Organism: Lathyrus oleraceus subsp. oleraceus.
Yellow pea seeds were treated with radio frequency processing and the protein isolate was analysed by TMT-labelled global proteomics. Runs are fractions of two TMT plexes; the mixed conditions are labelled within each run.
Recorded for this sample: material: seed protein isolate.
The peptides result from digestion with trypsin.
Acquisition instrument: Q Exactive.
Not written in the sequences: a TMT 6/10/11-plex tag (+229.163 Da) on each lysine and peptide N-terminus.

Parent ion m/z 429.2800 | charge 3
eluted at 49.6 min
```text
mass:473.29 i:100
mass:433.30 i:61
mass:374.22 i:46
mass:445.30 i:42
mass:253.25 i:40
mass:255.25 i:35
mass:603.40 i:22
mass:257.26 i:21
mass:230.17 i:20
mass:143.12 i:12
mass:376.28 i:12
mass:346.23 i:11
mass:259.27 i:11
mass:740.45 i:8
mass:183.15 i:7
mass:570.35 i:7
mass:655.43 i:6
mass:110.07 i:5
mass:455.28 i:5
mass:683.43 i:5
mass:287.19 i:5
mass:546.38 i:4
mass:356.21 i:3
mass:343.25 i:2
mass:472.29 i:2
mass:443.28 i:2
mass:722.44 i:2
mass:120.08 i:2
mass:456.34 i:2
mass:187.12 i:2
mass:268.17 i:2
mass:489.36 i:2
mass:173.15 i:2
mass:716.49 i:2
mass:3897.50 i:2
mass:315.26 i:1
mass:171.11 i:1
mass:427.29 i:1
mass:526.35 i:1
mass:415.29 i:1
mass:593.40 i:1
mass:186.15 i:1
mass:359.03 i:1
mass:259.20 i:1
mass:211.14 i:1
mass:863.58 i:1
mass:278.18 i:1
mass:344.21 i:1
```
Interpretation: GSVPIGIGK
Confidence in the match: 99%
Close rivals: none in contention
Matched intensity: 73%; Protein match: Glucose-1-phosphate adenylyltransferase (agpS2, Q43816); Protein positions: 441-449; Protein's organism: Pisum sativum; Precursor neutral mass: 1284.818 Da
Peaks accounted for:
y1	376.28
y2	433.30
y3	546.38
y4	603.40
y5	716.49
b1	287.19
b2	374.22
b3	473.29
b4	570.35
b5	683.43
b6	740.45
y2-H2O	415.29
b2-H2O	356.21
b3-H2O	455.28
b6-H2O	722.44
a1	259.20
a2	346.23
a3	445.30
a5	655.43
int IG-CO	143.12
int IG	171.11
int PI-CO	183.15
int PI	211.14
int PIG	268.17
cleaved tag	230.17